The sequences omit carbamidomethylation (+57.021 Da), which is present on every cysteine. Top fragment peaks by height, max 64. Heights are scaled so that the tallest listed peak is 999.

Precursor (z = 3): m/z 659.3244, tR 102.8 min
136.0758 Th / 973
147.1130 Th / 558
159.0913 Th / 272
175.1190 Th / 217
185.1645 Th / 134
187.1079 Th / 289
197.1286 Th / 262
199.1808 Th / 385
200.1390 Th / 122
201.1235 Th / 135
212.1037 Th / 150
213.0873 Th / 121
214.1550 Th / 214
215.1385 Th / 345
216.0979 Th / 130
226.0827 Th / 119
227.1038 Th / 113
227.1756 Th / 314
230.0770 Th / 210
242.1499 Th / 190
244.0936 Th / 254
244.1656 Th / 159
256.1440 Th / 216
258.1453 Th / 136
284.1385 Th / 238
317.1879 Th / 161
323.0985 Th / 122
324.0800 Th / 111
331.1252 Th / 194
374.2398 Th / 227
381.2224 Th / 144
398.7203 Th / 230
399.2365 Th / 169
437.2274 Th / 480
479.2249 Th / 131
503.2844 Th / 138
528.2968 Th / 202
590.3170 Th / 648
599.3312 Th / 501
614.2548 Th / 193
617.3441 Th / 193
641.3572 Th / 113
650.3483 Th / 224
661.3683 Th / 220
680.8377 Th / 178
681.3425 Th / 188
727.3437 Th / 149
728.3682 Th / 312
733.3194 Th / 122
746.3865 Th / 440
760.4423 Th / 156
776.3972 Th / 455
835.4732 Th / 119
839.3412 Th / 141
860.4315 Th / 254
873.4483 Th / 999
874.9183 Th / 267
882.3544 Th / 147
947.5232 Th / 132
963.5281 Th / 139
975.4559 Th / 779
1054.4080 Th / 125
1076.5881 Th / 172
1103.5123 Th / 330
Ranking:
1) EIRFAENDQPWSENIK (99%)
Modified residues: none
Formula: C87H130N24O29
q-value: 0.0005
Protein: Vitellogenin-6 (vit-6, P18948)
Residues: 134-149
Taxon: Caenorhabditis elegans
Measured neutral mass: 1974.951 Da
Interpreted peaks: {"y1 +K": 147.1130, "y3 +NI": 374.2398, "y4 +E": 503.2844, "y5 +S": 590.3170, "y6 +W": 776.3972, "y7 +P": 873.4483, "y7^2+": 437.2274, "b3 +EIR": 399.2365, "b5 +FA": 617.3441, "b6 +E": 746.3865, "b7 +N": 860.4315, "b8 +D": 975.4559, "b9 +Q": 1103.5123, "b3-H2O": 381.2224, "b4-H2O": 528.2968, "b5-H2O": 599.3312, "b6-H2O": 728.3682, "b8-H2O^2+": 479.2249, "a2": 215.1385, "internal EN-CO": 216.0979, "internal EN-H2O": 226.0827, "internal ND": 230.0770, "internal EN": 244.0936, "internal PW-CO": 256.1440, "internal PW": 284.1385, "internal SEN": 331.1252, "internal PWSEN": 614.2548, "internal PWSENI": 727.3437, "imm(W)": 159.0913}

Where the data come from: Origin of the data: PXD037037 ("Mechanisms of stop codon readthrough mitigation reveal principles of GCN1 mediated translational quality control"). Species in the dataset: Caenorhabditis elegans and Homo sapiens. Proteins were subjected to digestion with trypsin. Acquisition: HCD on Q Exactive HF.